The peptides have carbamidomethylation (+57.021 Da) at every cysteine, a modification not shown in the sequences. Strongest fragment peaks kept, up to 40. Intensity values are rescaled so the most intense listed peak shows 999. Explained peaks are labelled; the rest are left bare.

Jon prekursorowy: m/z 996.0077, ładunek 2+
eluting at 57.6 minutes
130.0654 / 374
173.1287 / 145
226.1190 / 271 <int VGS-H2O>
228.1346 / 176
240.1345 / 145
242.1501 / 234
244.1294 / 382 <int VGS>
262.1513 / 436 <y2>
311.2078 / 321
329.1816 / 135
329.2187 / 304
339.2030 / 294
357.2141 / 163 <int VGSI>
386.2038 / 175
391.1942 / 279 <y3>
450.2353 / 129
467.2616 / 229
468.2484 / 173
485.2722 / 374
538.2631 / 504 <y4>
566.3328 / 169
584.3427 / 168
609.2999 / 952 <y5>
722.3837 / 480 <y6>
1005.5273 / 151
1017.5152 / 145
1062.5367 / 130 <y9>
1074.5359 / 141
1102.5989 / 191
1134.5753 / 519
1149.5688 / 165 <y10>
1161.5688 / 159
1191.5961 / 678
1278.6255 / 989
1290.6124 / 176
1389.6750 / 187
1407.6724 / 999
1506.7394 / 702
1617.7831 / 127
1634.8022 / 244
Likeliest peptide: KVGSIQ[Deamidated]VESGPWLAFESR [0.85]
Mods: deamidation on Q6
Backbone bonds with an ion: 7 of 17
Protein match: Beta-crystallin B3 (CRYBB3, P26998)
Protein positions: 55-72
Protein's organism: Homo sapiens
Stretches of unproven order: K1-E8, G10-W12, S17-R18

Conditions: Origin (species): Homo sapiens. Fragmentation was carried out by HCD.